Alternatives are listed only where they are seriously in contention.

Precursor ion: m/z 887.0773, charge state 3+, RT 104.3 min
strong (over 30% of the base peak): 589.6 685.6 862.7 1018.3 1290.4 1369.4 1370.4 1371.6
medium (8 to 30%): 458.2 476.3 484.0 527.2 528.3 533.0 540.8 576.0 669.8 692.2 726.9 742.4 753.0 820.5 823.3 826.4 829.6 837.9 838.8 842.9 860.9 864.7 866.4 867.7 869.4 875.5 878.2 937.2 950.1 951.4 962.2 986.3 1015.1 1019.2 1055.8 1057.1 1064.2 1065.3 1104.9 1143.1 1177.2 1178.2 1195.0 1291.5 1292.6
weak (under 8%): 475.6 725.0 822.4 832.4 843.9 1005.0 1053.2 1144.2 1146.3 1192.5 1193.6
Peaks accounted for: y8 = 1015.1 | y9 = 1143.1 | y11 = 1369.4 | y11^2 = 685.6 | y17^2 = 1018.3 | b2 = 458.2 | b6 = 950.1 | b6^2 = 475.6 | b7 = 1064.2 | b8 = 1177.2 | b9 = 1290.4 | b3-H3PO4 = 527.2 | b9-H3PO4 = 1192.5 | b12^2 or a5 = 823.3 | b7 13C = 1065.3 | y9 13C = 1144.2 | b9 13C = 1291.5
Interpretation: [TMT6plex]-LDS[Phospho]PEVNIIPEQDEC[Carbamidomethyl]MAHPR, firm, 99%
Modified residues: a TMT 6/10/11-plex tag on the N-terminus, phosphorylation on S3 and carbamidomethylation on C15
Chemical formula: C106[13C]4H177N29[15N]O40PS2
Theoretical neutral mass: 2658.2022 Da
Matched intensity: 35%
Bond coverage: 8 of 19
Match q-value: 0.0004
Precursor neutral mass: 2658.210 Da
Residues the ladder does not order: L1-D2, P4-V6, P10-E11, D13-R20

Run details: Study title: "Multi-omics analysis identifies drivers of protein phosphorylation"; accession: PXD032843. Taxon: Mus musculus. Conditions of this sample: strain: Collaborative Cross strains (mixed in multiplex); material: liver; treatment: fasted 6 hours; extract: Fe-NTA phosphopeptide enrichment; multiplexed samples: male and female mice of 58 Collaborative Cross strains plus pooled reference. Protein digestion was performed with trypsin. Fragmentation mode: CID. The fragment scans are low resolution (about ±0.5 m/z).